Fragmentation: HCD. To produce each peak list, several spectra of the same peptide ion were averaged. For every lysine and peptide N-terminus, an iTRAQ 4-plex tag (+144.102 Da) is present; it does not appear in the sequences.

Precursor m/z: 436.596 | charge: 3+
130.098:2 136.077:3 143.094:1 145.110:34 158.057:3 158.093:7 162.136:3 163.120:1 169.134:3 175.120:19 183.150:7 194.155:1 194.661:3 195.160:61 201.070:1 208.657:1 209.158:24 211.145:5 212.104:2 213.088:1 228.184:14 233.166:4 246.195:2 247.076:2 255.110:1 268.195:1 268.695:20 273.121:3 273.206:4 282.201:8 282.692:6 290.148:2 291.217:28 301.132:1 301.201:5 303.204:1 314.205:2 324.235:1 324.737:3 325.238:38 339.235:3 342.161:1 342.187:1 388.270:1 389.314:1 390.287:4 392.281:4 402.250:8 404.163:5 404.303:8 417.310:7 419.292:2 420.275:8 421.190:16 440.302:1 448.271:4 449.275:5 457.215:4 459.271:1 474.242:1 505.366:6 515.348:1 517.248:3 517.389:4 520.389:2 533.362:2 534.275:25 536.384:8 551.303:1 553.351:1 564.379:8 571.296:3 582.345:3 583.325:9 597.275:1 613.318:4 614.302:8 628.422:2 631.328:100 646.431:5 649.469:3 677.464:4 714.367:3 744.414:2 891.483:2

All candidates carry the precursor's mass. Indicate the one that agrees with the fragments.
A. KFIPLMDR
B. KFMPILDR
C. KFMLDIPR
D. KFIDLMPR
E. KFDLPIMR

A; KFIPLMDR. Count the b and y ions that match: 13 for A, 8 for B, 7 for C, 10 for D and 7 for E.

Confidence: 99%
Fragment assignments:
y5+	631.328
intact tag	145.110
y4+	534.275
b1++	209.158
y1+	175.120
y3+	421.190
b2+	564.379
a2+	536.384
y5-NH3+	614.302
internal IP-CO	183.150
b1+	417.310
y1-NH3+	158.093
b2++	282.692
internal IP	211.145
y3-NH3+	404.163
internal PLMD	457.215
b3+	677.464
y5-H2O+	613.318
a3+	649.469
b3++	339.235
y4-NH3+	517.248
y2-NH3+	273.121
y7+	891.483
y6+	744.414
y2+	290.148
internal MD	247.076
internal IPL	324.235
a1+	389.314
internal PLM	342.187